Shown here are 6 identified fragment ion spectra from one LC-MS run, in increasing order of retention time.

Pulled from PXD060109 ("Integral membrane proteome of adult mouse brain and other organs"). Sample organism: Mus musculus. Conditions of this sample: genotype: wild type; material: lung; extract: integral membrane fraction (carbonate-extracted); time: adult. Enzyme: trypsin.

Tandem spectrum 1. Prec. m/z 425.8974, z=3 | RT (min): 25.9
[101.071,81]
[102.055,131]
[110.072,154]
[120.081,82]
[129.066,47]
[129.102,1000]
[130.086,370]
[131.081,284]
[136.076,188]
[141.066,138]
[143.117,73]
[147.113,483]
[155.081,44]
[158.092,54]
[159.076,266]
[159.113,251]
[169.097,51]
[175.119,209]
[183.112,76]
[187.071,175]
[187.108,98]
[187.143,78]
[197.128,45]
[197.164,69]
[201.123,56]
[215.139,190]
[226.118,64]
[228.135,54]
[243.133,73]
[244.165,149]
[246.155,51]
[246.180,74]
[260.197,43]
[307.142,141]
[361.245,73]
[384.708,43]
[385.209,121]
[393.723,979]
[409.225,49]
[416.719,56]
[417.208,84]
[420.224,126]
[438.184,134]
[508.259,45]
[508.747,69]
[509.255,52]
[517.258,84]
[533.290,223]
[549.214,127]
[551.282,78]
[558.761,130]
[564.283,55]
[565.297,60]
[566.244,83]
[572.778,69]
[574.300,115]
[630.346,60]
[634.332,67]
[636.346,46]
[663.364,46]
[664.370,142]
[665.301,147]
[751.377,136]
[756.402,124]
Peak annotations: 129.102 [y1-H2O] | 147.113 [y1] | 130.086 [y1-NH3] | 533.290 [y5] | 102.055 [imm. E] | 420.224 [precursor-NH3³⁺] | 574.300 [y10²⁺] | 361.245 [y3] | 508.747 [b9²⁺] | 260.197 [y2]
Best match: KLEEDKGDTLK 99%
Protein's organism: Mus musculus

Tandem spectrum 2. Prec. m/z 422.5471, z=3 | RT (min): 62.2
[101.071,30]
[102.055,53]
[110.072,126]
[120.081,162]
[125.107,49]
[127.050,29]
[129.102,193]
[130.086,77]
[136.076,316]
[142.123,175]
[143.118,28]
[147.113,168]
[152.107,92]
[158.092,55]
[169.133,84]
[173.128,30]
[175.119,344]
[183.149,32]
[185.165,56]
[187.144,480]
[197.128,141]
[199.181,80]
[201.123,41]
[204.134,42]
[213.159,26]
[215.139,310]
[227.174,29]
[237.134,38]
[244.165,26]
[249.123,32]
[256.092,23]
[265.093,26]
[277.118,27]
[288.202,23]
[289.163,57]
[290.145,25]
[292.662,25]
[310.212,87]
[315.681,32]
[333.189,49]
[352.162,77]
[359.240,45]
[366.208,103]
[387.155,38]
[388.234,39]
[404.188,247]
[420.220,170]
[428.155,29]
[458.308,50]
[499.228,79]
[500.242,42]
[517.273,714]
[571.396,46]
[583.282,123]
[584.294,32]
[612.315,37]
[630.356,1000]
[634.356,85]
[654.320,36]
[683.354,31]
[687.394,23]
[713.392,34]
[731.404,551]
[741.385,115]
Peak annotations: 175.119 [y1] | 136.076 [imm. Y] | 420.220 [y4] | 120.081 [imm. F] | 110.072 [imm. H] | 583.282 [y5] | 499.228 [b4] | 352.162 [b3] | 158.092 [y1-NH3] | 333.189 [y3] | 237.134 [b2] | 612.315 [b5] | 654.320 [y6] | 683.354 [b6]
Best match: VHDFIAYSSAR 99%
Protein's organism: Mus musculus
Looks chimeric with: LTILNDR [z=2] - 215.139 [b2] | 290.145 [y2] | 404.188 [y3] | 517.273 [y4] | 630.356 [y5] | 731.404 [y6]

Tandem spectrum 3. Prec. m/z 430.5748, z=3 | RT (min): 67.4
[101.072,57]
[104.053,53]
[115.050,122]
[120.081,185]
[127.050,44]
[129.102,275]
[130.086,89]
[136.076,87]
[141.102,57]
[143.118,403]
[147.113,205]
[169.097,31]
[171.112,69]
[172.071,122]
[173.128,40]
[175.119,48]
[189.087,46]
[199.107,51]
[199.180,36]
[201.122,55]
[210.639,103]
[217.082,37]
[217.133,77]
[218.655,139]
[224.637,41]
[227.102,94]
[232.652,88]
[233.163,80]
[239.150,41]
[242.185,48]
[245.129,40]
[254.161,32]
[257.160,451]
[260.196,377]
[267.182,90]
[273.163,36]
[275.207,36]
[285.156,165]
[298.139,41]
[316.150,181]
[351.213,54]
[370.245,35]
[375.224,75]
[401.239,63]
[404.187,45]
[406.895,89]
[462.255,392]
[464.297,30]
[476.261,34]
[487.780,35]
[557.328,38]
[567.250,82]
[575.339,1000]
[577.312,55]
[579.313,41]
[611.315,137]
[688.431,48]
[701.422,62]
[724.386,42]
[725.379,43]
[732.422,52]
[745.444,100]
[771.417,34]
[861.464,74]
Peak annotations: 129.102 [y1-H2O] | 147.113 [y1] | 120.081 [imm. F] | 406.895 [y10³⁺] | 130.086 [y1-NH3] | 861.464 [y7] | 101.072 [imm. Q] | 141.102 [a2] | 732.422 [y6] | 275.207 [y2] | 487.780 [y8²⁺] | 169.097 [b2]
Best match: APFLETDQLKK 90%
Protein's organism: Mus musculus
Looks chimeric with: SLDLDGIISEVK [z=3] - 201.122 [b2] | 316.150 [b3] | 375.224 [y3] | 462.255 [y4] | 575.339 [y5] | 745.444 [y7]

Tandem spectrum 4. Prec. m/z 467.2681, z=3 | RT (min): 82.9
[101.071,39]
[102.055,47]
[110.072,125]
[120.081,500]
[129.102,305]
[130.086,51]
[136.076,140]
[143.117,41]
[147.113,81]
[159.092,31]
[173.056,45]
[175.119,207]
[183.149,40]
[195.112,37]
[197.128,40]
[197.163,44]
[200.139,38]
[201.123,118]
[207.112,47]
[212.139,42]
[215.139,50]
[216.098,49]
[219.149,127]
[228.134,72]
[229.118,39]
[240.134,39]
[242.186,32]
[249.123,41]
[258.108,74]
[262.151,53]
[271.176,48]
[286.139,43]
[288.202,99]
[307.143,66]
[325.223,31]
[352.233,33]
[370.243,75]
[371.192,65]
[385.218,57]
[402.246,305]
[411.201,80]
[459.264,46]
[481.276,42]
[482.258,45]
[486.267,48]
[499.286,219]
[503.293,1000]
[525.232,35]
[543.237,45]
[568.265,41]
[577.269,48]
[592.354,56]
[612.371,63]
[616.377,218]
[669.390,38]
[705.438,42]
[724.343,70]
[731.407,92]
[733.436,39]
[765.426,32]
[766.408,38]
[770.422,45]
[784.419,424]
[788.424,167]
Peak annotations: 503.293 [y4] | 784.419 [b7] | 402.246 [y3] | 499.286 [b4] | 616.377 [y5] | 175.119 [y1] | 788.424 [y7] | 201.123 [internal DI-CO] | 288.202 [y2] | 731.407 [y6] | 370.243 [b3] | 258.108 [internal QE] | 228.134 [internal NL] | 371.192 [internal IQE] | 612.371 [b5] | 385.218 [y3-NH3] | 215.139 [internal IT] | 216.098 [internal TN] | 486.267 [y4-NH3] | 271.176 [y2-NH3] | 102.055 [imm. E] | 770.422 [y7-H2O] | 173.056 [internal GD] | 482.258 [b4-NH3] | 286.139 [internal LGD] | 481.276 [b4-H2O] | 197.128 [internal IT-H2O] | 229.118 [internal DI] | 101.071 [imm. Q] | 669.390 [b6] | 766.408 [b7-H2O] | 200.139 [internal NL-CO] | 352.233 [b3-H2O] | 242.186 [b2]
Best match: KIQELGDITNLR 99%
Protein's organism: Mus musculus

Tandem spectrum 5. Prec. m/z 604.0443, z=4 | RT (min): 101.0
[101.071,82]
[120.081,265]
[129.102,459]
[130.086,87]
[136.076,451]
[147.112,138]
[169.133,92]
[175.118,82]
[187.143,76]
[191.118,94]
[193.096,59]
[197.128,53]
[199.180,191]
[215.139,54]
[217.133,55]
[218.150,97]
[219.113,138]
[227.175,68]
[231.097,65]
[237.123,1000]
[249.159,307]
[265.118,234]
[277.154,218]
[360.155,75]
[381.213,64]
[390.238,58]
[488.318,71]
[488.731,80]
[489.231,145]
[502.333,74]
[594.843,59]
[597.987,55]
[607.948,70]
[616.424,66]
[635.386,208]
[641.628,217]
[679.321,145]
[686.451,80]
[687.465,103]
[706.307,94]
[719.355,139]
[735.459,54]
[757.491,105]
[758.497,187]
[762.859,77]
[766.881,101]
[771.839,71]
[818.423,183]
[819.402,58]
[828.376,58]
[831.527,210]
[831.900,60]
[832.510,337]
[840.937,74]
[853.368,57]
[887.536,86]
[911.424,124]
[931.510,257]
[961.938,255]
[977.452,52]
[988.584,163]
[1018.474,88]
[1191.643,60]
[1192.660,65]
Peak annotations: 237.123 [a2] | 129.102 [y1-H2O] | 136.076 [imm. Y] | 961.938 [y16²⁺] | 265.118 [b2] | 641.628 [y16³⁺] | 679.321 [y17³⁺] | 147.112 [y1] | 911.424 [y15²⁺] | 766.881 [y13²⁺] | 218.150 [y2] | 1018.474 [b8] | 130.086 [y1-NH3] | 607.948 [y15³⁺] | 381.213 [y3] | 390.238 [internal YIL]
Best match: TYILTC(+57.02)EHDVLRDDGIMYAK 90%
Protein's organism: Mus musculus

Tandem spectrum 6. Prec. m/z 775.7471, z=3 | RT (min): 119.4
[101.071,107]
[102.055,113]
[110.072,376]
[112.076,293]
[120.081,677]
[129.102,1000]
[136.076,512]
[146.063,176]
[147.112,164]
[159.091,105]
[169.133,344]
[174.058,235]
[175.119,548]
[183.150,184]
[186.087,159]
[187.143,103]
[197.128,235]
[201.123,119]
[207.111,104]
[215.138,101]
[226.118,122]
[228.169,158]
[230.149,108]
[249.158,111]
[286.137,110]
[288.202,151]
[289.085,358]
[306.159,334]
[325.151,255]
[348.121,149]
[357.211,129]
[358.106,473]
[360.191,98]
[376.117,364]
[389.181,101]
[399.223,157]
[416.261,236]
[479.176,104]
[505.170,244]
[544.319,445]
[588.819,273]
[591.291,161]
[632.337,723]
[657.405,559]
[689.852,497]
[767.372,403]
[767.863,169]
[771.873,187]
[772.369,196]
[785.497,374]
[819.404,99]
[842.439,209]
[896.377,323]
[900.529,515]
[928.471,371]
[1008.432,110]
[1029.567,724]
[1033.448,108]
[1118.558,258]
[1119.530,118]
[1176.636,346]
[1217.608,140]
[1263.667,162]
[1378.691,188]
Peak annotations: 175.119 [y1] | 136.076 [imm. Y] | 110.072 [imm. H] | 928.471 [y16²⁺] | 306.159 [y2] | 1118.558 [y10] | 591.291 [y5] | 228.169 [b2] | 1217.608 [y11] | 357.211 [b3] | 102.055 [imm. E] | 101.071 [imm. Q] | 819.404 [y7]
Best match: VKEIPQYLHVGEIIDGIDMR 90%
Protein's organism: Mus musculus